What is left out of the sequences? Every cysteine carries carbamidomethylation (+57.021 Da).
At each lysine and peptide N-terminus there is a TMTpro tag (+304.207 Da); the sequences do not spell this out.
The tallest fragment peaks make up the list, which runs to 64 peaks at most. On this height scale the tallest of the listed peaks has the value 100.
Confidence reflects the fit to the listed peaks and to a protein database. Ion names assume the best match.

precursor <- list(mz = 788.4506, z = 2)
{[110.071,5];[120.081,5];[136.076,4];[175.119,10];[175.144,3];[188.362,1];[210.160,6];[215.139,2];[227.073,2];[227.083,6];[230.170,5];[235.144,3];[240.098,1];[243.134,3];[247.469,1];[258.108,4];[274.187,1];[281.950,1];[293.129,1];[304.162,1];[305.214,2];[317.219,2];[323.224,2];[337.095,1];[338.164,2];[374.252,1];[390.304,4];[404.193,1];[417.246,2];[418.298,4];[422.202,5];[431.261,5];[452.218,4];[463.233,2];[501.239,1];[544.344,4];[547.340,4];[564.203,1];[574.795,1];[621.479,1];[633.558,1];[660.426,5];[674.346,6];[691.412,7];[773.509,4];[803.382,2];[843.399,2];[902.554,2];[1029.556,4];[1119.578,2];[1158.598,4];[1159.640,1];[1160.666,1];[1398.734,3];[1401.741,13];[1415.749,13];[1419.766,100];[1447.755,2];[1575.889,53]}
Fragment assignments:
y_1 175.12
y_2 304.16
y_3 417.25
y_5 674.35
y_6 803.38
y_8 1029.56
y_9 1158.60
b_1 418.30
b_2 547.34
b_3 660.43
b_4 773.51
b_5 902.55
a_1 390.30
precursor 1575.89
cleaved tag 305.21
Rank 1: LELIEQEIER
Certainty: 0.99
Modified residues: only the fixed ones | Molecular formula: C63[13C]7H119N15[15N]2O23 | Monoisotopic mass: 1574.8840 Da | Explained intensity: 31% | Bonds covered: 8 of 9 | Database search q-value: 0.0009 | Stretches of unproven order: Q6-E7

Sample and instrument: Proteins were proteolysed with trypsin. Instrument of acquisition: Orbitrap Exploris 480. These are deconvoluted peaks, so an ion of higher charge, the precursor included, can appear at its 1+ m/z.